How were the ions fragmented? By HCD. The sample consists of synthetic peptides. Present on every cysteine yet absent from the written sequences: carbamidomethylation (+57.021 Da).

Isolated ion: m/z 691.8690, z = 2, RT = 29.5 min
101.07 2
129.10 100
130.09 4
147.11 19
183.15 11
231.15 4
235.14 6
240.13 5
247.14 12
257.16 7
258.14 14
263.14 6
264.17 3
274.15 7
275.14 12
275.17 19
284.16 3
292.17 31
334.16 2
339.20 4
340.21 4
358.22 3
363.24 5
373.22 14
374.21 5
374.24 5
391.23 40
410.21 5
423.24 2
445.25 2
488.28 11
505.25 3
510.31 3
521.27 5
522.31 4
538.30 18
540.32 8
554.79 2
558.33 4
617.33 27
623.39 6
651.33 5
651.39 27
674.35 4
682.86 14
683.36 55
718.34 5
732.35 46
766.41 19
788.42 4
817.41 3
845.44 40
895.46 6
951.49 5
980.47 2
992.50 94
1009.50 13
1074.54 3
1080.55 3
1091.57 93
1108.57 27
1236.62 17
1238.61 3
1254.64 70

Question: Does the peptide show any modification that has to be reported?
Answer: No, none.

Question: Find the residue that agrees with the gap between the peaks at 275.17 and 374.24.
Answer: The match is valine (V): gap 99.07, residue mass 99.07.

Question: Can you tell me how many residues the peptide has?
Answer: 11 residues long.

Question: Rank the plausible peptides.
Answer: KYVFIDENVQK (prob. 0.99)

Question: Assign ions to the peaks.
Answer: 147.11 -> y1, 275.17 -> y2, 374.24 -> y3, 488.28 -> y4, 617.33 -> y5, 732.35 -> y6, 845.44 -> y7, 992.50 -> y8, 1091.57 -> y9, 1254.64 -> y10, 292.17 -> b2, 391.23 -> b3, 538.30 -> b4, 651.39 -> b5, 766.41 -> b6, 895.46 -> b7, 1009.50 -> b8, 505.25 -> b8 2+, 1108.57 -> b9, 554.79 -> b9 2+, 1236.62 -> b10, 129.10 -> y1-H2O, 130.09 -> y1-NH3, 257.16 -> y2-H2O, 258.14 -> y2-NH3, 1074.54 -> y9-NH3, 274.15 -> b2-H2O, 275.14 -> b2-NH3, 373.22 -> b3-H2O, 374.21 -> b3-NH3, 521.27 -> b4-NH3, 264.17 -> a2, 363.24 -> a3, 510.31 -> a4, 623.39 -> a5, 682.86 -> prec-H2O 2+, 683.36 -> prec-NH3 2+, 235.14 -> YV-CO internal, 247.14 -> VF internal, 263.14 -> YV internal, 410.21 -> YVF internal, 101.07 -> immonium Q

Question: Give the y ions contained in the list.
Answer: y1, y2, y3, y4, y5, y6, y7, y8, y9 and y10.